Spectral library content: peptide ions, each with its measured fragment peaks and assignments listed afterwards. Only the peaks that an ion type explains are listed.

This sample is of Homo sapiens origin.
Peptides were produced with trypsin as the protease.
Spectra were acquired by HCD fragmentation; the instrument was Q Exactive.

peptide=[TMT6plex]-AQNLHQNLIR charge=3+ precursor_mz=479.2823
158.092 11 y1-NH3
175.119 61 y1
230.170 68 tag ion
243.109 10 int QN
266.124 3 int HQ
271.176 8 y2-NH3
273.212 9 a1
288.203 7 y2
301.207 19 b1
356.193 6 int QNL
390.728 7 y6^2+
397.229 6 b5^2+
401.269 6 a2
429.266 52 b2
473.608 3 precursor-NH3^3+
509.767 6 b7-NH3^2+
518.280 16 b7^2+
543.309 100 b3
626.361 16 y5-NH3
628.398 25 a4
643.389 56 y5
656.393 37 b4
780.446 28 y6
Conf.: near certain

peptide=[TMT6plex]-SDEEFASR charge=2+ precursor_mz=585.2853
120.081 41 imm F
157.109 2 y1-H2O
158.092 26 y1-NH3
159.076 4 int AS
175.119 54 y1
219.113 4 int FA
230.170 57 tag ion
241.083 2 int EE-H2O
245.077 4 int DE
245.125 22 y2-NH3
259.092 3 int EE
262.151 4 y2
289.207 4 a1
316.161 9 y3-NH3
317.202 12 b1
333.187 9 y3
374.118 4 int DEE
432.229 51 b2
463.228 5 y4-NH3
480.256 35 y4
533.276 15 a3
561.272 34 b3
576.281 30 precursor-H2O^2+
609.298 14 y5
662.319 22 a4
690.314 100 b4
720.332 3 y6-H2O
738.341 39 y6
809.388 21 a5
837.381 56 b5
853.366 10 y7
880.427 4 a6
908.424 19 b6
Conf.: near certain

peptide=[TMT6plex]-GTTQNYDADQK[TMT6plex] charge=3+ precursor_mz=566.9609
136.076 100 imm Y
159.076 9 int DA-CO
187.071 8 int DA
230.170 76 tag ion
244.157 6 y2-NH3^2+
250.119 11 int NY-CO
251.102 7 int YD-CO
278.113 4 int NY
279.098 10 int YD
287.191 12 b1
360.245 11 a2
370.229 6 b2-H2O
376.276 90 y1
388.240 29 b2
461.293 14 a3
471.276 25 b3-H2O
487.307 45 y2-NH3
489.287 62 b3
504.335 67 y2
589.352 22 a4
599.335 7 b4-H2O
617.346 80 b4
619.362 45 y3
690.398 35 y4
703.394 22 a5
714.361 11 b5-NH3
731.389 74 b5
787.417 4 y5-H2O
805.424 35 y5
992.454 3 b7-NH3
1009.478 12 b7
Conf.: near certain

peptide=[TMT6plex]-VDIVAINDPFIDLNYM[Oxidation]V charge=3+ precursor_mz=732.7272
120.081 10 imm F
136.076 5 imm Y
157.134 8 int AI-CO
185.092 4 int DP-CO
185.129 6 int AI
201.124 14 y2-CH4SO
213.087 3 int DP
217.134 29 int PF-CO
228.135 11 int IN
229.118 8 int DI
230.077 4 int ND
230.171 13 tag ion
245.129 21 int PF
250.119 4 int NY-CO
265.119 6 y2
278.113 3 int NY
301.244 6 a1
329.239 9 b1
343.162 19 int IND
358.213 4 int PFI
360.155 4 int DPF
364.187 17 y3-CH4SO
376.188 6 int FID
414.199 4 int AIND
444.266 77 b2
473.240 15 int DPFI
478.230 13 y4-CH4SO
506.225 3 int DLNY
529.356 7 a3
557.351 75 b3
586.323 3 int PFIDL
591.314 9 y5-CH4SO
628.424 7 a4
656.419 84 b4
699.461 4 a5
706.342 17 y6-CH4SO
727.456 100 b5
819.429 8 y7-CH4SO
840.541 13 b6
954.579 5 b7
966.494 4 y8-CH4SO
1052.587 5 b8-NH3
1063.545 4 y9-CH4SO
1069.611 18 b8
Conf.: very likely

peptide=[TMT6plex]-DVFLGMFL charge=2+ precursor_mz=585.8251
120.081 91 imm F
132.102 2 y1
230.170 5 tag ion
279.170 13 y2
345.197 25 b1
416.271 15 a2
444.265 33 b2
563.338 10 a3
591.334 50 b3
676.421 10 a4
704.418 25 b4
733.443 4 a5
761.439 100 b5
864.483 10 a6
892.477 5 b6
Conf.: near certain

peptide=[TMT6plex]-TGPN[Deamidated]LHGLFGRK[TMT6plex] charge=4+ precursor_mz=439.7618
120.081 17 imm F
195.088 8 int HG
223.155 5 int LH-CO
230.170 79 tag ion
251.150 8 int LH
308.171 4 int LHG
331.218 12 b1
348.548 33 y7^3+
360.223 5 y4-NH3^2+
368.736 4 y4^2+
376.276 28 y1
388.239 29 b2
425.280 7 y5^2+
453.789 93 y6^2+
454.245 4 b7^2+
513.806 4 y7-NH3^2+
522.319 26 y7^2+
572.371 11 y3-NH3
578.861 5 y8^2+
600.319 100 b4
685.407 5 a5
713.402 18 b5
719.439 5 y4-NH3
Conf.: near certain